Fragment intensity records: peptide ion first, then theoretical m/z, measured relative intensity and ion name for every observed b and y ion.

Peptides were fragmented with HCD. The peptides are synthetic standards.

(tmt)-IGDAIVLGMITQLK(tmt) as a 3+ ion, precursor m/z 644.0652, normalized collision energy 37
309.213:2 y3(2+)
343.254:4 b1
359.737:3 y4(2+)
376.276:97 y1
489.360:86 y2
515.303:19 b3
586.340:35 b4
617.418:40 y3
699.424:100 b5
718.466:85 y4
798.492:92 b6
831.550:19 y5
911.576:21 b7
962.591:5 y6
968.598:80 b8
1019.612:14 y7
1099.638:31 b9
1132.696:4 y8
1212.722:3 b10

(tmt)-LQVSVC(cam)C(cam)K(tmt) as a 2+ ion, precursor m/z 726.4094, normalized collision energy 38
343.254:72 b1
376.276:100 y1
471.313:97 b2
536.306:25 y2
570.381:31 b3
657.413:37 b4
696.337:55 y3
756.482:18 b5
795.405:20 y4
882.438:53 y5
916.512:12 b6
981.506:29 y6
1109.564:31 y7

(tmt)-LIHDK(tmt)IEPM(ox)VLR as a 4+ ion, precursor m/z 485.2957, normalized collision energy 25
175.119:4 y1
288.203:2 y2
297.202:9 b3(2+)
316.183:24 y5(2+)
343.254:2 b1
354.716:13 b4(2+)
355.899:25 b5(3+)
387.271:4 y3
393.594:28 b6(3+)
436.608:100 b7(3+)
456.338:11 b2
468.959:4 b8(3+)
494.948:1 y10(3+)
517.970:4 b9(3+)
533.345:6 b5(2+)
534.307:3 y4
550.993:2 b10(3+)
589.887:6 b6(2+)
615.876:5 y8(2+)
631.360:38 y5
654.408:28 b7(2+)
673.389:9 y9(2+)
708.424:1 b4
760.402:6 y6
873.486:2 y7

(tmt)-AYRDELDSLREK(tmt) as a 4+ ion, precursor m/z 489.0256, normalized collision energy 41
253.163:2 y2(2+)
301.207:22 b1
310.690:11 b3(2+)
368.203:21 b4(2+)
376.276:35 y1
431.271:65 y5(2+)
432.724:30 b5(2+)
464.271:18 b2
483.595:7 b10(3+)
488.785:30 y6(2+)
505.318:40 y2
526.609:2 b11(3+)
545.327:19 y7(2+)
546.780:100 b7(2+)
551.632:3 y11(3+)
590.296:26 b8(2+)
609.848:8 y8(2+)
646.838:7 b9(2+)
667.362:17 y9(2+)

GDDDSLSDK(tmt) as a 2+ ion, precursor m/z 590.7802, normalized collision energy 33
173.056:5 b2
288.083:9 b3
376.276:27 y1
403.110:7 b4
490.142:9 b5
491.303:27 y2
578.335:100 y3
603.226:2 b6
691.419:23 y4
778.451:15 y5
893.478:4 y6

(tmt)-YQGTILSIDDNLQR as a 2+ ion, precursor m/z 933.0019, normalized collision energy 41
175.119:100 y1
303.178:12 y2
393.234:48 b1
416.262:10 y3
521.292:28 b2
530.305:82 y4
578.314:20 b3
645.331:43 y5
679.361:45 b4
760.358:4 y6
792.445:30 b5
873.442:3 y7
905.529:14 b6
960.474:6 y8
992.561:8 b7
1073.559:5 y9
1186.643:3 y10
1220.672:2 b9
1335.699:3 b10
1344.712:4 y12
1449.742:2 b11
1472.770:2 y13

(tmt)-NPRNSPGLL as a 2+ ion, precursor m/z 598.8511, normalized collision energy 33
132.102:7 y1
245.186:14 y2
344.213:71 b1
356.209:18 b4(2+)
399.260:41 y4
399.725:41 b5(2+)
448.251:4 b6(2+)
476.762:30 b7(2+)
486.292:7 y5
533.304:100 b8(2+)
597.367:7 b3
711.410:5 b4
798.442:9 b5
853.489:54 y8
952.516:9 b7
1065.600:4 b8

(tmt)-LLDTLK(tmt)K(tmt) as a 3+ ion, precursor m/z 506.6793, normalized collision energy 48
343.254:100 b1
367.270:7 y2(2+)
376.276:89 y1
423.812:11 y3(2+)
456.338:29 b2
474.336:39 y4(2+)
531.850:9 y5(2+)
571.365:93 b3
588.392:15 y6(2+)
672.413:34 b4
733.534:8 y2
785.497:15 b5